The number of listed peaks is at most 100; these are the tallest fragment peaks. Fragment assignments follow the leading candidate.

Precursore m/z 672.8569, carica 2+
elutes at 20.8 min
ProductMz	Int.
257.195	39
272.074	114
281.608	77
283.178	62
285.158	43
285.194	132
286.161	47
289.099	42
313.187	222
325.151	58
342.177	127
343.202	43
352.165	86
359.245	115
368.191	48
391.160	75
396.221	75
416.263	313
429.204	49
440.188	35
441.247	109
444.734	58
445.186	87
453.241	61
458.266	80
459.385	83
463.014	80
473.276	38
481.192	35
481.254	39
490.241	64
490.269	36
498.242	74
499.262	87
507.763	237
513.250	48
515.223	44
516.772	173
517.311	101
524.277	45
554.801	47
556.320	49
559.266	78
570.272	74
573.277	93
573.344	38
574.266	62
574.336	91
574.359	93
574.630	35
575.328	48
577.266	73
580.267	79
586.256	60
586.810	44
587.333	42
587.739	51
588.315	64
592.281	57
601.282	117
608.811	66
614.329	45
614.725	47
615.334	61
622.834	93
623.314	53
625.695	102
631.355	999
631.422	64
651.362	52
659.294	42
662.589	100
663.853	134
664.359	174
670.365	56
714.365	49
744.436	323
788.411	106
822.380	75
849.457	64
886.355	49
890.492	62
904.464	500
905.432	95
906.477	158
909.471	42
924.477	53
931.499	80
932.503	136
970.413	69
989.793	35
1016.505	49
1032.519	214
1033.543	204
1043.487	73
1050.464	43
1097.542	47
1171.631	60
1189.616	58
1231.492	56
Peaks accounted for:
359.245: y3 +ALR
416.263: y4 +G
517.311: y5 +T
574.336: y6 +G
631.355: y7 +G
744.436: y8 +L
904.464: y9 +C(+57.02)
1032.519: y10 +Q
516.772: y10(2+)
623.314: y13(2+) +GGV
313.187: b4
441.247: b5 +Q
601.282: b6 +C(+57.02)
714.365: b7 +L
556.320: y6-18
614.329: y7-17
507.763: y10-18(2+)
285.194: a4
663.853: p-18(2+)
285.158: int GVQ
289.099: int QC(+57.02)
342.177: int GGVQ
445.186: int GVQC(+57.02)
664.359: p-18(2+) iso1
Proposed sequence: VGGVQC(+57.02)LGGTGALR
Est. probability: 0.99
Precursor error: +1.0 ppm | Share of listed intensity explained: 47% | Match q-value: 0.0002 | Protein match: Glutamic-oxaloacetic transaminase 1 (GOT1, A0AC11CHE6) | Neutral mass: 1343.699 Da | Order not fixed by the main ion series: G2-V4, A12-R14

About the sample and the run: The sample is from Ovis aries. Protein digestion was performed with trypsin. Measured on timsTOF Pro.